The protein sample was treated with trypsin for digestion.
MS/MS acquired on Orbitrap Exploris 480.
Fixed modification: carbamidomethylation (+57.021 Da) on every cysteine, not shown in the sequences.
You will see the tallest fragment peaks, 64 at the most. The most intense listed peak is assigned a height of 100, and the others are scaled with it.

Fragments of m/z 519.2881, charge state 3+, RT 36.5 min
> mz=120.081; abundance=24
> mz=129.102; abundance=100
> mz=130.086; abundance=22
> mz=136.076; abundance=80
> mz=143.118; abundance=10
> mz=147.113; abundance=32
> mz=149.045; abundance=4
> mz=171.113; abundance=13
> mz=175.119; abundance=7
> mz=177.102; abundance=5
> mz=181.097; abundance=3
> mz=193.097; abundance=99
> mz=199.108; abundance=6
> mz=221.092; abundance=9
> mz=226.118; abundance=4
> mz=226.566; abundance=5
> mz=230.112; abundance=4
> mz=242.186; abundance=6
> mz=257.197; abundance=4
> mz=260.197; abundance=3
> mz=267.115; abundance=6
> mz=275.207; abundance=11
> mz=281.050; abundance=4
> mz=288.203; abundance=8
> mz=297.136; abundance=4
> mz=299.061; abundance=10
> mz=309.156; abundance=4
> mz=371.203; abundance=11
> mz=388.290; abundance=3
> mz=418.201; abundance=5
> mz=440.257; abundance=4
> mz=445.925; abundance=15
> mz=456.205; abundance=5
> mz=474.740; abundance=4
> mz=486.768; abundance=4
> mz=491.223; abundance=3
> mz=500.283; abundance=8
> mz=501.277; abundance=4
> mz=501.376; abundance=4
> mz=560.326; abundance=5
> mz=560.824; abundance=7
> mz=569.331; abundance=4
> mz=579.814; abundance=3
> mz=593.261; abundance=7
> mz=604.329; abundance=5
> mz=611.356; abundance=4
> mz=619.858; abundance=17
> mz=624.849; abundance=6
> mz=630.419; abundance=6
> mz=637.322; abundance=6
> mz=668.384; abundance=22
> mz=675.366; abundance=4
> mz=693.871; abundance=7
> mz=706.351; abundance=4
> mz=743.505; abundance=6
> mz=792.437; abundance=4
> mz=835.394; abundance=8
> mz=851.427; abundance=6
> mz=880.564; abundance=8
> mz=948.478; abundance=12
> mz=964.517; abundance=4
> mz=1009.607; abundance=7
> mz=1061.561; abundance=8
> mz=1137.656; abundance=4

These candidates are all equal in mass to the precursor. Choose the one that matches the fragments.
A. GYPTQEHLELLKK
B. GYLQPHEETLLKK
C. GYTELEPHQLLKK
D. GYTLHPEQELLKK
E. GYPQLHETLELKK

A: GYPTQEHLELLKK.

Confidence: 99%
Ion assignments:
147.113 → y1
275.207 → y2
388.290 → y3
501.376 → y4
630.419 → y5
743.505 → y6
880.564 → y7
1009.607 → y8
1137.656 → y9
569.331 → y9^2
619.858 → y10^2
668.384 → y11^2
445.925 → y11^3
500.283 → y12^3
221.092 → b2
129.102 → y1-H2O
130.086 → y1-NH3
257.197 → y2-H2O
560.326 → y9-H2O^2
560.824 → y9-NH3^2
193.097 → a2
171.113 → int PT-CO
181.097 → int PT-H2O
199.108 → int PT
230.112 → int TQ
242.186 → int LK
456.205 → int PTQE
706.351 → int PTQEHL
136.076 → Y immonium